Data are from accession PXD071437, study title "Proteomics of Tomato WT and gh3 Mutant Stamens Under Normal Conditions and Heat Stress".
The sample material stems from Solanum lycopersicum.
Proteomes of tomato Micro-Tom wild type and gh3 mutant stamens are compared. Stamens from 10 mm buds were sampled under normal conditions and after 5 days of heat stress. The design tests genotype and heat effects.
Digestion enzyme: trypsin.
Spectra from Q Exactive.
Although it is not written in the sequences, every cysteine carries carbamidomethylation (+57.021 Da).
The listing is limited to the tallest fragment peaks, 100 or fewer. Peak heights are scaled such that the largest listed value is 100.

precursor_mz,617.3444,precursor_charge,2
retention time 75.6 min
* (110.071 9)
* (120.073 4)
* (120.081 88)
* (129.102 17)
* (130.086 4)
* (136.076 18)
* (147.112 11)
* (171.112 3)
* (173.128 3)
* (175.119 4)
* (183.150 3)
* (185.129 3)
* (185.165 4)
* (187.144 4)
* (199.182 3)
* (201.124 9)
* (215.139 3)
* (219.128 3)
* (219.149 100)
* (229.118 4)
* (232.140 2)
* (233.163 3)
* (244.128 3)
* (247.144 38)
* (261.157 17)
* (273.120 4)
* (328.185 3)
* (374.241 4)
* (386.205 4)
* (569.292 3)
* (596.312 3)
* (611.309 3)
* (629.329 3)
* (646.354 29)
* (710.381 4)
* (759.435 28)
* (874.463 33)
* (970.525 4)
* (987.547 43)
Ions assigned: 147.112 (y1), 261.157 (y2), 374.241 (y3), 646.354 (y6), 759.435 (y7), 874.463 (y8), 987.547 (y9), 247.144 (b2), 129.102 (y1-H2O), 130.086 (y1-NH3), 244.128 (y2-NH3), 629.329 (y6-NH3), 970.525 (y9-NH3), 219.149 (a2), 171.112 (int. IG), 187.144 (int. TL-CO), 201.124 (int. LD-CO), 215.139 (int. TL), 229.118 (int. LD), 273.120 (int. GNT), 328.185 (int. VLD), 386.205 (int. IGNT), 120.081 (immonium F)
Best hit: FVLDIGNTLNK [confident, 99%]
Molecular formula: C56H92N14O17; Calculated monoisotopic mass: 1232.6765 Da; Mass error: -1.8 ppm; Bond coverage: 7 of 10; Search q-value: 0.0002; Order not shown by the fragments: F1-V2, G6-T8